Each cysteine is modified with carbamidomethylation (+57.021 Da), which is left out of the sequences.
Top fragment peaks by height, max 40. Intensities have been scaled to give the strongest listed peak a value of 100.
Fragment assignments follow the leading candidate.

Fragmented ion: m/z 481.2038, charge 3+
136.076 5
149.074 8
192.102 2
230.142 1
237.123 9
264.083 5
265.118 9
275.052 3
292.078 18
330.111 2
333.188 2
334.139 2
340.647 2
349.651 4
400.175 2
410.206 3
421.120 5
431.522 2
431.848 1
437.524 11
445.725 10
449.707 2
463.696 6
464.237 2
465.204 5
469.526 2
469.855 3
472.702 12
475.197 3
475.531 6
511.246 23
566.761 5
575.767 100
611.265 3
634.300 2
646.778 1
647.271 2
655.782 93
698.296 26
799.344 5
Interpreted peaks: 230.14 -> y_3++, 410.21 -> y_7++, 445.73 -> y_8++, 511.25 -> y_9++, 575.77 -> y_10++, 655.78 -> y_11++, 437.52 -> y_11+++, 292.08 -> b_2, 421.12 -> b_3, 566.76 -> y_10-H2O++, 646.78 -> y_11-H2O++, 647.27 -> y_11-NH3++, 264.08 -> a_2, 475.20 -> parent-H2O+++, 475.53 -> parent-NH3+++
Best match: MCEMATSGDRQR (prob. 0.99)
Formula: C53H92N20O21S3
Theoretical neutral mass: 1440.5908 Da
Observed mass: 1440.590 Da

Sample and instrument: Conditions of this sample: run type: standard. Method used for fragmentation: HCD. The peptides are synthetic standards.